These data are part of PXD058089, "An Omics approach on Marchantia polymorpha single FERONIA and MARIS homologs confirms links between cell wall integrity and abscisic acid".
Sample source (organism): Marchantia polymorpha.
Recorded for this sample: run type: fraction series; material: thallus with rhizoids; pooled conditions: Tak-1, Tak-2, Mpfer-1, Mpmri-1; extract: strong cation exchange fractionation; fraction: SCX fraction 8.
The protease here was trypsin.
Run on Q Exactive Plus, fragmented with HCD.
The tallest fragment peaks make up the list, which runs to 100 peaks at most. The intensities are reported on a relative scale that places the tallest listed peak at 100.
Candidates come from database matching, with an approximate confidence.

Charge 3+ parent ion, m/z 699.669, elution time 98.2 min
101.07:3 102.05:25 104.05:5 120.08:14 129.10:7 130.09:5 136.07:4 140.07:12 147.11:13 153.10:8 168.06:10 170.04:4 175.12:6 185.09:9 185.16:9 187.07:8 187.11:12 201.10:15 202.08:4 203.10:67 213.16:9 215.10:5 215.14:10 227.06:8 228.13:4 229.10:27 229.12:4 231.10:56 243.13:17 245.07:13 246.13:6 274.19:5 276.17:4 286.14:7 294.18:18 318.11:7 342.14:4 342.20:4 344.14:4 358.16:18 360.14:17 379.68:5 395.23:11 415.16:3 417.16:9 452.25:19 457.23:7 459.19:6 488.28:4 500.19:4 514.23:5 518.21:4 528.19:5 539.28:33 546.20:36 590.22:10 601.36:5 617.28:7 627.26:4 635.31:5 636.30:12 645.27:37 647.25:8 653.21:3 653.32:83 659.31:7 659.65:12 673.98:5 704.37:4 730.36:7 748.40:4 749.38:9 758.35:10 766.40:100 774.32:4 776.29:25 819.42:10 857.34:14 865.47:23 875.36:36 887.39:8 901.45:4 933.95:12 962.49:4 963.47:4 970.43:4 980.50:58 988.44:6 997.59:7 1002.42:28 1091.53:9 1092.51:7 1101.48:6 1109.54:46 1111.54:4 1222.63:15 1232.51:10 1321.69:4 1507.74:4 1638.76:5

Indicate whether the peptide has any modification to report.
No.

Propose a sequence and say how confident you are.
  TEPMMGEVLEDVLNSGTFK (0.99)

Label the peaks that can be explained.
mz,ion
102.05,Imm-E
104.05,Imm-M
120.08,Imm-F
129.10,y(1)-H2O
130.09,y(1)-NH3
147.11,y(1)
185.16,int(VL-CO)
187.07,int(GE)
187.11,int(DV-CO)
201.10,int(PM-CO)
202.08,int(NS)
203.10,a(2)
213.16,int(VL)
215.10,int(DV)
215.14,int(LE-CO)
227.06,int(ED-H2O)
228.13,int(LN)
229.10,int(PM)
229.12,int(EV)
231.10,b(2)
243.13,int(LE)
245.07,int(ED)
276.17,y(2)-H2O
286.14,int(GEV)
294.18,y(2)
318.11,int(MGE)
342.20,int(EVL)
344.14,int(EDV)
358.16,int(LED)
360.14,int(PMM)
395.23,y(3)
452.25,y(4)
457.23,int(VLED)
459.19,b(4)
539.28,y(5)
546.20,int(PMMGE)
590.22,b(5)
635.31,y(6)-H2O
636.30,y(6)-NH3
645.27,int(PMMGEV)
647.25,b(6)
653.32,y(6)
748.40,y(7)-H2O
749.38,y(7)-NH3
766.40,y(7)
776.29,b(7)
857.34,b(8)-H2O
865.47,y(8)
875.36,b(8)
933.95,y(17) 2+
962.49,y(9)-H2O
963.47,y(9)-NH3
970.43,b(9)-H2O
980.50,y(9)
988.44,b(9)
1091.53,y(10)-H2O
1092.51,y(10)-NH3
1109.54,y(10)
1222.63,y(11)
1232.51,b(11)
1321.69,y(12)
1507.74,y(14)

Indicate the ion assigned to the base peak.
m/z 766.40 is labelled y(7), which refers to the last 7 residues (LNSGTFK), charge 1+.